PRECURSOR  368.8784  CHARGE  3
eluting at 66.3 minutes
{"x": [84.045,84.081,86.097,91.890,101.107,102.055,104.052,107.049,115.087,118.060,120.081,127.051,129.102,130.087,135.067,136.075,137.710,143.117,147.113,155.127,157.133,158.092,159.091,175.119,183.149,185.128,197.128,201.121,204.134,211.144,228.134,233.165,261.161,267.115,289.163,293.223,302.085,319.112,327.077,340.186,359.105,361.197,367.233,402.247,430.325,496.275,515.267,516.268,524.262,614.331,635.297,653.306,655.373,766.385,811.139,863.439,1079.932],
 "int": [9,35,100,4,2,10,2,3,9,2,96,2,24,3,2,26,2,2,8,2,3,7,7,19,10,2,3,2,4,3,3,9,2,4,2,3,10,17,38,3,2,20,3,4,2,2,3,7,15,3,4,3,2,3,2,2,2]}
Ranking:
1) LKPLEYWR (confident, 99%)
Mods: none
Formula: C54H81N13O12
Monoisotopic mass: 1103.6128 Da
Mass error: +0.5 ppm
Intensity explained: 47%
Organism: Homo sapiens
Observed mass: 1103.613 Da
Order not fixed by the main ion series: none
Fragment matches: 175.119 y1; 361.197 y2; 524.262 y3; 653.306 y4; 766.385 y5; 863.439 y6; 496.275 y7 2+; 158.092 y1-NH3; 635.297 y4-H2O; 340.186 internal PLE; 84.045 E-H2O immonium; 84.081 K-NH3 immonium; 86.097 L/I immonium; 101.107 K immonium; 102.055 E immonium; 136.075 Y immonium; 159.091 W immonium

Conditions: The biological material was derived from Homo sapiens. enzyme=trypsin. Fragmentation was carried out by HCD.